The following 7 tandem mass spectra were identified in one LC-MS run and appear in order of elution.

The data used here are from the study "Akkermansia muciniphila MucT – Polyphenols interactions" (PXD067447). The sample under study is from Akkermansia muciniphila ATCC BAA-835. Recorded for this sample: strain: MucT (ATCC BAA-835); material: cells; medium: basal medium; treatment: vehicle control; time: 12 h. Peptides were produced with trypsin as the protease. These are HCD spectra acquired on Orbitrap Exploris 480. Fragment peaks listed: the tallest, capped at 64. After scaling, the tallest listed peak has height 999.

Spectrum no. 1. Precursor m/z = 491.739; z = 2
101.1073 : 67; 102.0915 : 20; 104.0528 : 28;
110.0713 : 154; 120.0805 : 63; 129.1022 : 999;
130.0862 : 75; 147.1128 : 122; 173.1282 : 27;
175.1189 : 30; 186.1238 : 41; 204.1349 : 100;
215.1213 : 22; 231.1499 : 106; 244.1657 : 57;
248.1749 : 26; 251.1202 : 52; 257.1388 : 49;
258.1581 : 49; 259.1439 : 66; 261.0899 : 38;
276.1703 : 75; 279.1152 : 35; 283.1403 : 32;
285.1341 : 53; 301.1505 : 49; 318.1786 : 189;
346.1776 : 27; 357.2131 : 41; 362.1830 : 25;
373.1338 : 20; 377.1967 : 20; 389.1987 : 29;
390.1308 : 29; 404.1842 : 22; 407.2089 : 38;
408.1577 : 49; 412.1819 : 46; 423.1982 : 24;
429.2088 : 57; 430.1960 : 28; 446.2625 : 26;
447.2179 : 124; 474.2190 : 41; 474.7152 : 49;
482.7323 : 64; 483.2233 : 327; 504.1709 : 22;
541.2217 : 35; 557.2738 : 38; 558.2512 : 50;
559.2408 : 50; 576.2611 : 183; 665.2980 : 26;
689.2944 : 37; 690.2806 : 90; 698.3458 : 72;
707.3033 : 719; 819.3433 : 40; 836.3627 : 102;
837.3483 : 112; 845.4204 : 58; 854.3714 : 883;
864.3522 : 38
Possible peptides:
  KFMEENGK (99%)
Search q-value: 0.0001; Protein match: Peptidyl-prolyl cis-trans isomerase (Amuc_1282, B2URM2); Residues the ladder does not order: none
Matched peaks:
101.1073 : 67 [a1]; 102.0915 : 20 [?]; 104.0528 : 28 [immonium M];
110.0713 : 154 [?]; 120.0805 : 63 [immonium F]; 129.1022 : 999 [y1-18];
130.0862 : 75 [y1-17]; 147.1128 : 122 [y1]; 173.1282 : 27 [?];
175.1189 : 30 [?]; 186.1238 : 41 [y2-18]; 204.1349 : 100 [y2];
215.1213 : 22 [?]; 231.1499 : 106 [?]; 244.1657 : 57 [?];
248.1749 : 26 [a2]; 251.1202 : 52 [int(FM-28)]; 257.1388 : 49 [?];
258.1581 : 49 [b2-18]; 259.1439 : 66 [b2-17]; 261.0899 : 38 [int(ME)];
276.1703 : 75 [b2]; 279.1152 : 35 [int(FM)]; 283.1403 : 32 [?];
285.1341 : 53 [?]; 301.1505 : 49 [y3-17]; 318.1786 : 189 [y3];
346.1776 : 27 [?]; 357.2131 : 41 [?]; 362.1830 : 25 [?];
373.1338 : 20 [int(EEN)]; 377.1967 : 20 [?]; 389.1987 : 29 [b3-18];
390.1308 : 29 [int(MEE)]; 404.1842 : 22 [?]; 407.2089 : 38 [b3];
408.1577 : 49 [int(FME)]; 412.1819 : 46 [?]; 423.1982 : 24 [?];
429.2088 : 57 [y4-18]; 430.1960 : 28 [y4-17]; 446.2625 : 26 [?];
447.2179 : 124 [y4]; 474.2190 : 41 [?]; 474.7152 : 49 [?];
482.7323 : 64 [precursor-18^2]; 483.2233 : 327 [precursor-17^2]; 504.1709 : 22 [?];
541.2217 : 35 [?]; 557.2738 : 38 [?]; 558.2512 : 50 [y5-18];
559.2408 : 50 [y5-17]; 576.2611 : 183 [y5]; 665.2980 : 26 [b5];
689.2944 : 37 [y6-18]; 690.2806 : 90 [y6-17]; 698.3458 : 72 [?];
707.3033 : 719 [y6]; 819.3433 : 40 [b7-17]; 836.3627 : 102 [b7];
837.3483 : 112 [y7-17]; 845.4204 : 58 [?]; 854.3714 : 883 [y7];
864.3522 : 38 [?]

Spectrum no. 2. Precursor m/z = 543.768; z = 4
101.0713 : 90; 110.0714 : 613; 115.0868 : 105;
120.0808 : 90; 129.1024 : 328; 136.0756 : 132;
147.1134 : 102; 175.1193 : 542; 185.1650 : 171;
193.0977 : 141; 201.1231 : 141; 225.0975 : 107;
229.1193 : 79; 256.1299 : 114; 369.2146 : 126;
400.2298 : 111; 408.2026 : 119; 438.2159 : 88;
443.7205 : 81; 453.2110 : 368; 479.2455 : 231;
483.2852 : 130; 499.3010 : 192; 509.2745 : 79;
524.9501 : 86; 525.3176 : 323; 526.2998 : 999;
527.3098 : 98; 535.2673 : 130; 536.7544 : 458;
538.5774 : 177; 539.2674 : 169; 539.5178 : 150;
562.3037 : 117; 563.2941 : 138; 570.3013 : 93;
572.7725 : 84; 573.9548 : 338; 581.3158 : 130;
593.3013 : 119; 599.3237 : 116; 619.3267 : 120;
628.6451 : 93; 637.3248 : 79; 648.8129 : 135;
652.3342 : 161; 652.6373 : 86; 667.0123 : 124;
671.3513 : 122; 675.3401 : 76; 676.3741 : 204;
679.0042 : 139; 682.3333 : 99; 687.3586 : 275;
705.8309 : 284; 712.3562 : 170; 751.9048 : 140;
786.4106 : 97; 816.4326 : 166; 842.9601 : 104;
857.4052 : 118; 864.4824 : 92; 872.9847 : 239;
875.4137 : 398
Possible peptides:
  HSLDMRFEKVEETSHGAAK (90%)
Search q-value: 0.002; Protein match: Membrane-fusion protein-like protein (Amuc_1060, B2UR01); Residues the ladder does not order: L3-D4, M5-E12, S14-A18
Matched peaks:
101.0713 : 90 [?]; 110.0714 : 613 [immonium H]; 115.0868 : 105 [?];
120.0808 : 90 [immonium F]; 129.1024 : 328 [y1-18]; 136.0756 : 132 [?];
147.1134 : 102 [y1]; 175.1193 : 542 [?]; 185.1650 : 171 [?];
193.0977 : 141 [?]; 201.1231 : 141 [y2-17]; 225.0975 : 107 [b2];
229.1193 : 79 [?]; 256.1299 : 114 [?]; 369.2146 : 126 [?];
400.2298 : 111 [?]; 408.2026 : 119 [?]; 438.2159 : 88 [?];
443.7205 : 81 [?]; 453.2110 : 368 [b4]; 479.2455 : 231 [?];
483.2852 : 130 [?]; 499.3010 : 192 [?]; 509.2745 : 79 [?];
524.9501 : 86 [?]; 525.3176 : 323 [?]; 526.2998 : 999 [?];
527.3098 : 98 [?]; 535.2673 : 130 [?]; 536.7544 : 458 [?];
538.5774 : 177 [?]; 539.2674 : 169 [precursor-18^4]; 539.5178 : 150 [precursor-17^4];
562.3037 : 117 [?]; 563.2941 : 138 [?]; 570.3013 : 93 [y6];
572.7725 : 84 [?]; 573.9548 : 338 [y15^3]; 581.3158 : 130 [?];
593.3013 : 119 [?]; 599.3237 : 116 [?]; 619.3267 : 120 [?];
628.6451 : 93 [?]; 637.3248 : 79 [?]; 648.8129 : 135 [?];
652.3342 : 161 [?]; 652.6373 : 86 [?]; 667.0123 : 124 [?];
671.3513 : 122 [y7]; 675.3401 : 76 [?]; 676.3741 : 204 [?];
679.0042 : 139 [y18^3]; 682.3333 : 99 [?]; 687.3586 : 275 [?];
705.8309 : 284 [?]; 712.3562 : 170 [?]; 751.9048 : 140 [?];
786.4106 : 97 [?]; 816.4326 : 166 [?]; 842.9601 : 104 [?];
857.4052 : 118 [?]; 864.4824 : 92 [?]; 872.9847 : 239 [?];
875.4137 : 398 [?]

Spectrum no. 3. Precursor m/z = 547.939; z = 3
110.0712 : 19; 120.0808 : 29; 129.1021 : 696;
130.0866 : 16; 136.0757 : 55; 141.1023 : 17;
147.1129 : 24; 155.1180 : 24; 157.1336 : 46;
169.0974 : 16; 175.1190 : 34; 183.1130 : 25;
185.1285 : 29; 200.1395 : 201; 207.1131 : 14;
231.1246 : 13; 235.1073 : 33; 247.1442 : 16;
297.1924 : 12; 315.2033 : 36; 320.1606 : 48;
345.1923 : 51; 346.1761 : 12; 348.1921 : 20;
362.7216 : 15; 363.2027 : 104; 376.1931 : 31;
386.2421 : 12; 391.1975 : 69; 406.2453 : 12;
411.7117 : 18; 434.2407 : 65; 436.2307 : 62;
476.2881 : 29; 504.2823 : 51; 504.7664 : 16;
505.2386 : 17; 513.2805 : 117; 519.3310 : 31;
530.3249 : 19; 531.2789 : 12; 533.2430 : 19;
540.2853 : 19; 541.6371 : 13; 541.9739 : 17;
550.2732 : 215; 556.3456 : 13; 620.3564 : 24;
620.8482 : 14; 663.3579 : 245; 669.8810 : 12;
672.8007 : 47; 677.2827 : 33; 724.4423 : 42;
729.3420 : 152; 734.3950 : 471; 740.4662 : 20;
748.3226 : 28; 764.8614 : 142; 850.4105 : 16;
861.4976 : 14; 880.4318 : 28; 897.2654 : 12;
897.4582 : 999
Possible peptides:
  LAINRYYAGDNSER (90%)
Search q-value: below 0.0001; Protein match: Single-stranded DNA-binding protein (Amuc_1863, B2UN66); Residues the ladder does not order: N4-Y7, G9-D10, S12-E13
Matched peaks:
110.0712 : 19 [?]; 120.0808 : 29 [?]; 129.1021 : 696 [?];
130.0866 : 16 [?]; 136.0757 : 55 [immonium Y]; 141.1023 : 17 [?];
147.1129 : 24 [?]; 155.1180 : 24 [?]; 157.1336 : 46 [a2];
169.0974 : 16 [?]; 175.1190 : 34 [y1]; 183.1130 : 25 [?];
185.1285 : 29 [b2]; 200.1395 : 201 [?]; 207.1131 : 14 [?];
231.1246 : 13 [?]; 235.1073 : 33 [?]; 247.1442 : 16 [?];
297.1924 : 12 [?]; 315.2033 : 36 [?]; 320.1606 : 48 [?];
345.1923 : 51 [?]; 346.1761 : 12 [?]; 348.1921 : 20 [?];
362.7216 : 15 [?]; 363.2027 : 104 [?]; 376.1931 : 31 [?];
386.2421 : 12 [?]; 391.1975 : 69 [y3]; 406.2453 : 12 [?];
411.7117 : 18 [?]; 434.2407 : 65 [?]; 436.2307 : 62 [?];
476.2881 : 29 [?]; 504.2823 : 51 [?]; 504.7664 : 16 [?];
505.2386 : 17 [y4]; 513.2805 : 117 [?]; 519.3310 : 31 [?];
530.3249 : 19 [?]; 531.2789 : 12 [?]; 533.2430 : 19 [?];
540.2853 : 19 [?]; 541.6371 : 13 [?]; 541.9739 : 17 [?];
550.2732 : 215 [?]; 556.3456 : 13 [?]; 620.3564 : 24 [?];
620.8482 : 14 [?]; 663.3579 : 245 [?]; 669.8810 : 12 [?];
672.8007 : 47 [y11^2]; 677.2827 : 33 [y6]; 724.4423 : 42 [?];
729.3420 : 152 [y12^2]; 734.3950 : 471 [?]; 740.4662 : 20 [?];
748.3226 : 28 [y7]; 764.8614 : 142 [y13^2]; 850.4105 : 16 [?];
861.4976 : 14 [?]; 880.4318 : 28 [?]; 897.2654 : 12 [?];
897.4582 : 999 [?]
Apparently also in the isolation window: AKYAINGFGR [z=2] - 200.1395: b2 | 363.2027: b3 | 434.2407: b4 | 436.2307: y4 | 550.2732: y5 | 663.3579: y6 | 734.3950: y7 | 897.4582: y8

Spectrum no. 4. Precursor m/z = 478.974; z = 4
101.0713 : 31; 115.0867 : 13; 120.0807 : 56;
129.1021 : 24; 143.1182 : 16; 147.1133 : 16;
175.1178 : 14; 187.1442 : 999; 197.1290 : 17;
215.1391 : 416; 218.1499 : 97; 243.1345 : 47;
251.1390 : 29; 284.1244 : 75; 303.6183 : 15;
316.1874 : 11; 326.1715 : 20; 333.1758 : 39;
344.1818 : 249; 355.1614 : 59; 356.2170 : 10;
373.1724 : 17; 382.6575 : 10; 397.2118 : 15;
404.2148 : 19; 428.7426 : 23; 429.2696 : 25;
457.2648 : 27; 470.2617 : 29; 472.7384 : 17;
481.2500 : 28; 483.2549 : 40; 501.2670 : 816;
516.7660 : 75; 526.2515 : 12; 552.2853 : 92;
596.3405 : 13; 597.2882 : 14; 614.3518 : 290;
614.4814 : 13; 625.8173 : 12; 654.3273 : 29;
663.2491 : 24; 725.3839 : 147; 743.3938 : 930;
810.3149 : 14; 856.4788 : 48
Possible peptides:
  HHDTDGFAAQELEMRR (90%)
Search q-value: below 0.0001; Protein match: Replication restart protein PriA (priA, B2ULA1); Residues the ladder does not order: H1-D5, Q10-R15
Matched peaks:
101.0713 : 31 [immonium Q]; 115.0867 : 13 [?]; 120.0807 : 56 [immonium F];
129.1021 : 24 [?]; 143.1182 : 16 [?]; 147.1133 : 16 [?];
175.1178 : 14 [y1]; 187.1442 : 999 [?]; 197.1290 : 17 [?];
215.1391 : 416 [?]; 218.1499 : 97 [?]; 243.1345 : 47 [?];
251.1390 : 29 [?]; 284.1244 : 75 [?]; 303.6183 : 15 [b5^2];
316.1874 : 11 [?]; 326.1715 : 20 [?]; 333.1758 : 39 [?];
344.1818 : 249 [y5-17^2]; 355.1614 : 59 [?]; 356.2170 : 10 [?];
373.1724 : 17 [?]; 382.6575 : 10 [?]; 397.2118 : 15 [?];
404.2148 : 19 [?]; 428.7426 : 23 [?]; 429.2696 : 25 [?];
457.2648 : 27 [?]; 470.2617 : 29 [?]; 472.7384 : 17 [y7-17^2];
481.2500 : 28 [y7^2]; 483.2549 : 40 [?]; 501.2670 : 816 [?];
516.7660 : 75 [y8^2]; 526.2515 : 12 [?]; 552.2853 : 92 [y9^2];
596.3405 : 13 [?]; 597.2882 : 14 [?]; 614.3518 : 290 [?];
614.4814 : 13 [?]; 625.8173 : 12 [y10^2]; 654.3273 : 29 [y11^2];
663.2491 : 24 [b6]; 725.3839 : 147 [?]; 743.3938 : 930 [?];
810.3149 : 14 [b7]; 856.4788 : 48 [?]
Apparently also in the isolation window: TLEIPADAK [z=2] - 147.1133: y1 | 215.1391: b2 | 218.1499: y2 | 333.1758: y3 | 404.2148: y4 | 457.2648: b4 | 501.2670: y5 | 614.3518: y6 | 743.3938: y7 | 856.4788: y8

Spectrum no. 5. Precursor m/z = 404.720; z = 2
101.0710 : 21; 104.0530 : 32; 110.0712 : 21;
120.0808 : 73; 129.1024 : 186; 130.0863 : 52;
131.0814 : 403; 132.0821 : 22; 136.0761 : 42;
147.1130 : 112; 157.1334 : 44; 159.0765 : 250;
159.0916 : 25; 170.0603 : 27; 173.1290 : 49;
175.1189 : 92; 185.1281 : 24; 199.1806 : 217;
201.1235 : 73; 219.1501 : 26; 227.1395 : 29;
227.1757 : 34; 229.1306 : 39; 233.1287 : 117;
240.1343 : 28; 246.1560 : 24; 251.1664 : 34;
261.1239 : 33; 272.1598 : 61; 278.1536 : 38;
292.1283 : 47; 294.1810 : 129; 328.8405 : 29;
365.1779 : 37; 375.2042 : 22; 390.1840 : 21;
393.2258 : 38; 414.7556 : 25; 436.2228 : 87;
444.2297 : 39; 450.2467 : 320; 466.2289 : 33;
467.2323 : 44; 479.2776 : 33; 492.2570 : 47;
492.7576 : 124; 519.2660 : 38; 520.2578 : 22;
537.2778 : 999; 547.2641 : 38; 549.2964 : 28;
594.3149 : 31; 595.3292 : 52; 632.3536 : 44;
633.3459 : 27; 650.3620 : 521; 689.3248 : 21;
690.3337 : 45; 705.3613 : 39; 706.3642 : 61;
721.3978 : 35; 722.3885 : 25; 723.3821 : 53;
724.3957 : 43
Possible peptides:
  SALSGFAR (99%)
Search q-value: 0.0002; Protein match: Sel1 domain protein repeat-containing protein (Amuc_1404, B2UKV4); Residues the ladder does not order: none
Matched peaks:
101.0710 : 21 [?]; 104.0530 : 32 [?]; 110.0712 : 21 [?];
120.0808 : 73 [immonium F]; 129.1024 : 186 [?]; 130.0863 : 52 [?];
131.0814 : 403 [a2]; 132.0821 : 22 [?]; 136.0761 : 42 [?];
147.1130 : 112 [?]; 157.1334 : 44 [int(AL-28)]; 159.0765 : 250 [b2];
159.0916 : 25 [?]; 170.0603 : 27 [?]; 173.1290 : 49 [int(LS-28)];
175.1189 : 92 [y1]; 185.1281 : 24 [int(AL)]; 199.1806 : 217 [?];
201.1235 : 73 [int(LS)]; 219.1501 : 26 [?]; 227.1395 : 29 [?];
227.1757 : 34 [?]; 229.1306 : 39 [y2-17]; 233.1287 : 117 [?];
240.1343 : 28 [?]; 246.1560 : 24 [y2]; 251.1664 : 34 [?];
261.1239 : 33 [?]; 272.1598 : 61 [b3]; 278.1536 : 38 [?];
292.1283 : 47 [int(SGF)]; 294.1810 : 129 [?]; 328.8405 : 29 [?];
365.1779 : 37 [?]; 375.2042 : 22 [?]; 390.1840 : 21 [?];
393.2258 : 38 [y3]; 414.7556 : 25 [?]; 436.2228 : 87 [?];
444.2297 : 39 [?]; 450.2467 : 320 [y4]; 466.2289 : 33 [?];
467.2323 : 44 [?]; 479.2776 : 33 [?]; 492.2570 : 47 [?];
492.7576 : 124 [?]; 519.2660 : 38 [y5-18]; 520.2578 : 22 [?];
537.2778 : 999 [y5]; 547.2641 : 38 [?]; 549.2964 : 28 [?];
594.3149 : 31 [?]; 595.3292 : 52 [?]; 632.3536 : 44 [y6-18];
633.3459 : 27 [?]; 650.3620 : 521 [y6]; 689.3248 : 21 [?];
690.3337 : 45 [?]; 705.3613 : 39 [?]; 706.3642 : 61 [?];
721.3978 : 35 [y7]; 722.3885 : 25 [?]; 723.3821 : 53 [?];
724.3957 : 43 [?]

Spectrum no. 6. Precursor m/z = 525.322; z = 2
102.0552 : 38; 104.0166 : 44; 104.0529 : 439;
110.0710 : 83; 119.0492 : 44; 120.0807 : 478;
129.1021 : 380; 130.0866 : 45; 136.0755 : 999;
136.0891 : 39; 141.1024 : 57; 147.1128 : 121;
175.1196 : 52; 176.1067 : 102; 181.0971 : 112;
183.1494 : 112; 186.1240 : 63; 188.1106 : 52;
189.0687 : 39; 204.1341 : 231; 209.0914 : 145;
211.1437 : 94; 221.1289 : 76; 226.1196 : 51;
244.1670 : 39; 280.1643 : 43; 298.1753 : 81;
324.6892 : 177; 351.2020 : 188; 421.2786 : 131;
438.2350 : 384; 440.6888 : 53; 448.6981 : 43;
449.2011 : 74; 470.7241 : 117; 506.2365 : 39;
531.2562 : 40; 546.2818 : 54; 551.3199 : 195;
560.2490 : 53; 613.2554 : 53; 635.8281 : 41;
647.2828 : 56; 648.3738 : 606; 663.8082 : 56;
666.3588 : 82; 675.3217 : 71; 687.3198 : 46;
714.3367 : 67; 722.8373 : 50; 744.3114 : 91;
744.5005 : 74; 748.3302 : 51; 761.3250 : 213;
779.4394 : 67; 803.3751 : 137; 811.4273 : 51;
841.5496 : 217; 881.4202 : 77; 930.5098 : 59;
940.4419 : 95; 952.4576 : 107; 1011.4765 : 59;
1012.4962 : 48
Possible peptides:
  (-17.03)-QPPGSVLLKK (90%)
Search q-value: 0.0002; Protein match: Large ribosomal subunit protein uL11 (rplK, B2UQY6); Residues the ladder does not order: Q1-P2, G4-K9
Matched peaks:
102.0552 : 38 [?]; 104.0166 : 44 [?]; 104.0529 : 439 [?];
110.0710 : 83 [?]; 119.0492 : 44 [?]; 120.0807 : 478 [?];
129.1021 : 380 [y1-18]; 130.0866 : 45 [y1-17]; 136.0755 : 999 [?];
136.0891 : 39 [?]; 141.1024 : 57 [?]; 147.1128 : 121 [y1];
175.1196 : 52 [?]; 176.1067 : 102 [?]; 181.0971 : 112 [a2];
183.1494 : 112 [?]; 186.1240 : 63 [?]; 188.1106 : 52 [?];
189.0687 : 39 [?]; 204.1341 : 231 [?]; 209.0914 : 145 [b2];
211.1437 : 94 [?]; 221.1289 : 76 [?]; 226.1196 : 51 [?];
244.1670 : 39 [?]; 280.1643 : 43 [?]; 298.1753 : 81 [?];
324.6892 : 177 [?]; 351.2020 : 188 [?]; 421.2786 : 131 [y8^2];
438.2350 : 384 [?]; 440.6888 : 53 [?]; 448.6981 : 43 [?];
449.2011 : 74 [?]; 470.7241 : 117 [?]; 506.2365 : 39 [?];
531.2562 : 40 [b6-18]; 546.2818 : 54 [?]; 551.3199 : 195 [?];
560.2490 : 53 [?]; 613.2554 : 53 [?]; 635.8281 : 41 [?];
647.2828 : 56 [?]; 648.3738 : 606 [?]; 663.8082 : 56 [?];
666.3588 : 82 [?]; 675.3217 : 71 [?]; 687.3198 : 46 [?];
714.3367 : 67 [?]; 722.8373 : 50 [?]; 744.3114 : 91 [?];
744.5005 : 74 [y7]; 748.3302 : 51 [?]; 761.3250 : 213 [?];
779.4394 : 67 [?]; 803.3751 : 137 [?]; 811.4273 : 51 [?];
841.5496 : 217 [y8]; 881.4202 : 77 [?]; 930.5098 : 59 [?];
940.4419 : 95 [?]; 952.4576 : 107 [?]; 1011.4765 : 59 [?];
1012.4962 : 48 [?]
Apparently also in the isolation window: MGNKESNYPLSFGK [z=3] - 189.0687: b2 | 204.1341: y2 | 351.2020: y3 | 438.2350: y4 | 551.3199: y5 | 560.2490: b5 | 647.2828: b6 | 648.3738: y6 | 761.3250: b7

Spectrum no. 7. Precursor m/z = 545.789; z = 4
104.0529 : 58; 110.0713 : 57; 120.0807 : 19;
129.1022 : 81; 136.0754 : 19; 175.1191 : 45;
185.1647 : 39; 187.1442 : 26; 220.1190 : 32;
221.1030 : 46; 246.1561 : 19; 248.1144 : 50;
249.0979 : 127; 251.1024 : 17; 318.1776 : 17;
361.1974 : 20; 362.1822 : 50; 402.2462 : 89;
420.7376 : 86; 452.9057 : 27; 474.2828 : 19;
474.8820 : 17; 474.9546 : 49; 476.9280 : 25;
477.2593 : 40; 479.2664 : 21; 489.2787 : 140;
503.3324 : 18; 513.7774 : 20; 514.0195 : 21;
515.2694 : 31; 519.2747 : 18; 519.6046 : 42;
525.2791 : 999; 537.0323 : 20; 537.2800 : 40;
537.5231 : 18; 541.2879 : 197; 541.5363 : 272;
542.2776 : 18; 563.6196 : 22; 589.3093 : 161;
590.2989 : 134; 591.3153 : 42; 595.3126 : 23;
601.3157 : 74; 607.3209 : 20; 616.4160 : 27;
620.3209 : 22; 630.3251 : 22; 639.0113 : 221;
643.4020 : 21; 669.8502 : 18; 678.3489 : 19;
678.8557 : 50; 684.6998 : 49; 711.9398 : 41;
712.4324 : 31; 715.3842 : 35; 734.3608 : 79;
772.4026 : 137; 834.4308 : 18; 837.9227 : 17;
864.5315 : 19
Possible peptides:
  QHLLDLRDRALDNMSGVAR (99%)
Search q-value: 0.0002; Protein match: Transcriptional regulator, TraR/DksA family (Amuc_0096, B2ULP7); Residues the ladder does not order: L6-D8, R9-D12, G16-V17
Matched peaks:
104.0529 : 58 [immonium M]; 110.0713 : 57 [immonium H]; 120.0807 : 19 [?];
129.1022 : 81 [?]; 136.0754 : 19 [?]; 175.1191 : 45 [y1];
185.1647 : 39 [?]; 187.1442 : 26 [?]; 220.1190 : 32 [?];
221.1030 : 46 [?]; 246.1561 : 19 [y2]; 248.1144 : 50 [b2-18];
249.0979 : 127 [b2-17]; 251.1024 : 17 [?]; 318.1776 : 17 [?];
361.1974 : 20 [b3-18]; 362.1822 : 50 [b3-17]; 402.2462 : 89 [y4];
420.7376 : 86 [?]; 452.9057 : 27 [?]; 474.2828 : 19 [b4-18];
474.8820 : 17 [?]; 474.9546 : 49 [?]; 476.9280 : 25 [?];
477.2593 : 40 [?]; 479.2664 : 21 [?]; 489.2787 : 140 [y5];
503.3324 : 18 [?]; 513.7774 : 20 [y18^4]; 514.0195 : 21 [?];
515.2694 : 31 [?]; 519.2747 : 18 [?]; 519.6046 : 42 [?];
525.2791 : 999 [y14^3]; 537.0323 : 20 [?]; 537.2800 : 40 [?];
537.5231 : 18 [?]; 541.2879 : 197 [precursor-18^4]; 541.5363 : 272 [precursor-17^4];
542.2776 : 18 [?]; 563.6196 : 22 [y15^3]; 589.3093 : 161 [b5-18];
590.2989 : 134 [b5-17]; 591.3153 : 42 [?]; 595.3126 : 23 [y11^2];
601.3157 : 74 [y16^3]; 607.3209 : 20 [b5]; 616.4160 : 27 [?];
620.3209 : 22 [y6]; 630.3251 : 22 [?]; 639.0113 : 221 [y17^3];
643.4020 : 21 [?]; 669.8502 : 18 [?]; 678.3489 : 19 [?];
678.8557 : 50 [?]; 684.6998 : 49 [y18^3]; 711.9398 : 41 [?];
712.4324 : 31 [?]; 715.3842 : 35 [b12-17^2]; 734.3608 : 79 [y7];
772.4026 : 137 [b13-17^2]; 834.4308 : 18 [?]; 837.9227 : 17 [b14-17^2];
864.5315 : 19 [?]